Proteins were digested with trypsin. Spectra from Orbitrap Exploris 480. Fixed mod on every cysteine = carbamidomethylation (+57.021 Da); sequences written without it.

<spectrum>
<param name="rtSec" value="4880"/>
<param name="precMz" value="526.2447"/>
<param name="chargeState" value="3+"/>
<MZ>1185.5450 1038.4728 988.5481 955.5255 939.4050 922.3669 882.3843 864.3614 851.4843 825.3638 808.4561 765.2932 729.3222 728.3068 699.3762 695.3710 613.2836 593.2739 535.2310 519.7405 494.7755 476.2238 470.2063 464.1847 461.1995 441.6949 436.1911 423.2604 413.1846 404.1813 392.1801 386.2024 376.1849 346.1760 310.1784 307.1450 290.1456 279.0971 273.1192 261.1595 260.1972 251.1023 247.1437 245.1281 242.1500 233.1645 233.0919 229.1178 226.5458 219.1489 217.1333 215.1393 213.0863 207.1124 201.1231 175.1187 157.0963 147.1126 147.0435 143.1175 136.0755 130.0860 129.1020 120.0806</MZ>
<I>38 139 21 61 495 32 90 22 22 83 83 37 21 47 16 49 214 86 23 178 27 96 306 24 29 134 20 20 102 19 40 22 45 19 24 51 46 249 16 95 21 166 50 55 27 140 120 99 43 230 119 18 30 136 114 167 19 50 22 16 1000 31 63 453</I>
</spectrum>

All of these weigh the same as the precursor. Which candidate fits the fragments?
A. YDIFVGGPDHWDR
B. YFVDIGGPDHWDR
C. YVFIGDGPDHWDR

Candidate A, YDIFVGGPDHWDR. b and y ions matched to peaks: 18 for A, 12 for B and 10 for C.

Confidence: 99%
Assigned peaks:
ion	m/z
imm F	120.0806
int VG-CO	129.1020
imm Y	136.0755
int VG	157.0963
y1	175.1187
int DI-CO	201.1231
int PD	213.0863
int FV-CO	219.1489
int DI	229.1178
int IF-CO	233.1645
int FV	247.1437
a2	251.1023
int IF	261.1595
y2-NH3	273.1192
b2	279.0971
y2	290.1456
y4++	307.1450
int DIF	376.1849
b3	392.1801
y6-H2O++	404.1813
y6++	413.1846
y7++	441.6949
y8-H2O++	461.1995
y8++	470.2063
y3	476.2238
y9++	519.7405
y10++	593.2739
y4	613.2836
y5	728.3068
y6	825.3638
y7	882.3843
y8	939.4050
y9	1038.4728
y10	1185.5450